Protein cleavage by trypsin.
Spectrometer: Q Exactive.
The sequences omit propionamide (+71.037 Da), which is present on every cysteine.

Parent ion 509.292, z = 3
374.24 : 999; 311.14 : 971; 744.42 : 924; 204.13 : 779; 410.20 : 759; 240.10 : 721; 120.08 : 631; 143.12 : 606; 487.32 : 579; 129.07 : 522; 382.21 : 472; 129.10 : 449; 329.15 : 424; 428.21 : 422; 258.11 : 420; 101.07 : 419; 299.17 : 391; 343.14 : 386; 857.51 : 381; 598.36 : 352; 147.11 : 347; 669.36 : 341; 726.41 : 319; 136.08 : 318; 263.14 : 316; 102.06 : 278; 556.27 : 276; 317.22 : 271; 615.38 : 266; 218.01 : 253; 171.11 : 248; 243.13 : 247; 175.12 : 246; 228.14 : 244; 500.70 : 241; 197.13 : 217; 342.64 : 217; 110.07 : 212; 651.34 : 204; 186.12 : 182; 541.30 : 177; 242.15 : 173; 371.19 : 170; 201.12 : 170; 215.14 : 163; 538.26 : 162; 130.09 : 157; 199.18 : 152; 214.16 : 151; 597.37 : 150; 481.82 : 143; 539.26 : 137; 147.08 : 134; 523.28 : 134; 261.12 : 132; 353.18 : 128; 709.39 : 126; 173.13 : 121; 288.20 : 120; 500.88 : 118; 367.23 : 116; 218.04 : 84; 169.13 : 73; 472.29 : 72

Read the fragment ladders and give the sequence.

The precursor, m/z 509.292 with charge state 3+, has neutral mass 1524.854 Da.

y ladder, starting at 19.018 for water plus a proton, read from the C-terminus:
y1 147.11: +128.09 = K
y2 204.13: +57.02 = G
y3 317.22: +113.09 = L/I
y4 374.24: +57.02 = G
y5 487.32: +113.08 = L/I
y6 615.38: +128.06 = Q
y7 744.42: +129.04 = E
y8 857.51: +113.09 = L/I
From the last y ion to the whole peptide (MH+): 668.35 = a gap, not read here

b series read N-terminus first; origin at a proton (1.007):
b2 258.11: +257.10 = possibly A + W, or E + Q
b3 329.15: +71.04 = A
b4 428.21: +99.06 = V
b5 556.27: +128.06 = Q
b6 669.36: +113.09 = L/I

Combined: [gap 257.10]AVQLLEQLGLGK. These steps give only the mass of each gap. L stands for leucine or isoleucine, which have the same mass.

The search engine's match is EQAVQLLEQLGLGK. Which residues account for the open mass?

Gap 257.10 -> EQ (257.101)
Peptide mass: 1524.851 Da (calculated).

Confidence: confident
Fragment matches:
  374.24 y4+
  311.14 b3-H2O+
  744.42 y7+
  204.13 y2+
  410.20 b4-H2O+
  240.10 b2-H2O+
  143.12 internal AV-CO
  487.32 y5+
  129.10 y1-H2O+
  329.15 b3+
  428.21 b4+
  258.11 b2+
  101.07 imm Q
  299.17 internal QAV
  857.51 y8+
  598.36 y6-NH3+
  147.11 y1+
  669.36 b6+
  726.41 y7-H2O+
  102.06 a1+
  556.27 b5+
  317.22 y3+
  615.38 y6+
  171.11 internal AV
  243.13 internal LE
  228.14 internal VQ
  651.34 b6-H2O+
  186.12 y2-H2O+
  242.15 internal QL
  371.19 internal LEQ
  215.14 internal LE-CO
  538.26 b5-H2O+
  130.09 y1-NH3+
  214.16 internal QL-CO
  353.18 internal LEQ-H2O